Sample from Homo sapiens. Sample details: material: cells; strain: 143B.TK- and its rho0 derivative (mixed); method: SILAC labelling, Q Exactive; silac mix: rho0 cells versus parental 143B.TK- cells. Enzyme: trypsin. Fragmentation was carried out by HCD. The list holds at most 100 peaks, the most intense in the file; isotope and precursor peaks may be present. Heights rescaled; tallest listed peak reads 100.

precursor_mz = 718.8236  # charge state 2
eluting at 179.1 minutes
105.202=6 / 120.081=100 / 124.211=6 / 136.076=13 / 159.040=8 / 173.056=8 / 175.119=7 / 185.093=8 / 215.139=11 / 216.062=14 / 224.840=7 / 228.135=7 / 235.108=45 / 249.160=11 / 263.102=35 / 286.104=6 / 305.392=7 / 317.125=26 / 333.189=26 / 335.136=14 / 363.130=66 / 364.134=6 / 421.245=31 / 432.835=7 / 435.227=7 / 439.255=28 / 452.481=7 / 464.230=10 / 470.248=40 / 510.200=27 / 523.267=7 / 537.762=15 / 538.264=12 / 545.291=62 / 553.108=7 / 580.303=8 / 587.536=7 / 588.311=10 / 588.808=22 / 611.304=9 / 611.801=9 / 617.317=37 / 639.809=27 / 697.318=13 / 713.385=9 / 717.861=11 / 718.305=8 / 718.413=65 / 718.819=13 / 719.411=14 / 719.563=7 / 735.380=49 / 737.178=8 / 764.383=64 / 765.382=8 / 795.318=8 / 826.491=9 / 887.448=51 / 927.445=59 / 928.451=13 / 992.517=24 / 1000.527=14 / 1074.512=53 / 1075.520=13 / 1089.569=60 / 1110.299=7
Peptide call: [Carbamyl]-DGFFYFFHGTR
Conf.: 0.99
Modifications: carbamylation on the N-terminus; Formula: C70H85N17O17; Precursor error: +1.2 ppm; Bonds covered: 9 of 10
Marked peaks:
  120.08 F immonium
  363.13 b(3)
  764.38 y(6)
  927.45 y(7)
  1074.51 y(8)
  470.25 y(4)
  617.32 y(5)
  510.20 b(4)
  639.81 y(10)++
  333.19 y(3)
  537.76 y(8)++
  216.06 b(2)
  335.14 a(3)
  718.82 precursor++
  928.45 y(7) 13C
  1075.52 y(8) 13C
  136.08 Y immonium
  538.26 y(8)++ 13C
  464.23 y(7)++
  611.80 y(9)++ 13C
  611.30 y(9)++
  765.38 y(6) 13C
  159.04 b(1)
  175.12 y(1)
  364.13 b(3) 13C